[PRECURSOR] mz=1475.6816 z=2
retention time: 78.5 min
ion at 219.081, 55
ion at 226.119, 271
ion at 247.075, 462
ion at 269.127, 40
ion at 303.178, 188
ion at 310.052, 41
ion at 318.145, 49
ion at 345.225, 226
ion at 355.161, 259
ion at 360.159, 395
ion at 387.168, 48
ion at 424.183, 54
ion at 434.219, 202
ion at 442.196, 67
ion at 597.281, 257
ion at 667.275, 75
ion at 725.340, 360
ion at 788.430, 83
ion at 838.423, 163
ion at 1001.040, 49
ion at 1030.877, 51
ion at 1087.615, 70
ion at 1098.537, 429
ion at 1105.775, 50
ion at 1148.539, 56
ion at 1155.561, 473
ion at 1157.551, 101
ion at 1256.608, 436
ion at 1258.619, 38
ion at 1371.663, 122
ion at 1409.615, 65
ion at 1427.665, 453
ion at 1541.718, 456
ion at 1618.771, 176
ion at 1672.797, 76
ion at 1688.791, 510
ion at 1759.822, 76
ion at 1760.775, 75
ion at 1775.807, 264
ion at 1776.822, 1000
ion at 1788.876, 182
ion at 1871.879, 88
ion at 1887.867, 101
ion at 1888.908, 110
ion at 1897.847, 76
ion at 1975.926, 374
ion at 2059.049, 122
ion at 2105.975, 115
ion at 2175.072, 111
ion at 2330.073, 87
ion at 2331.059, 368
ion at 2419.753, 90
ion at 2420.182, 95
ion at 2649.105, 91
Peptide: DMLFNPQESLSFNGNTGPYLQYMGAR
ID confidence: 99%
Other contenders: none
Mods: none; Chemical formula: C130H192N34O41S2; Calculated mass: 2949.3426 Da; Share of listed intensity explained: 62%; Bonds covered: 17 of 25; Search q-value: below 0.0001; Source protein: Arginine--tRNA ligase (argS, A0AAE6IVN8); Precursor neutral mass: 2949.349 Da
Fragment matches: a2 = 219.08, internal-PQ = 226.12, b2 = 247.08, y3 = 303.18, internal-GPY = 318.15, internal-PQE = 355.16, b3 = 360.16, y4 = 434.22, internal-PQES = 442.20, y5 = 597.28, y6 = 725.34, y7 = 838.42, y9 = 1098.54, y10 = 1155.56, y11 = 1256.61, y13 = 1427.67, y14 = 1541.72, y15 = 1688.79, y16 = 1775.81, y17-NH3 = 1871.88, y17 = 1888.91, y18 = 1975.93, y21 = 2330.07

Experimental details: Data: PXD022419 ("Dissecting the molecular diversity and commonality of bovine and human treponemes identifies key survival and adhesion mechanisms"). Sample conditions: organism: Treponema phagedenis; material: cell pellet. Proteolysis was carried out with trypsin. These spectra were measured on Q Exactive.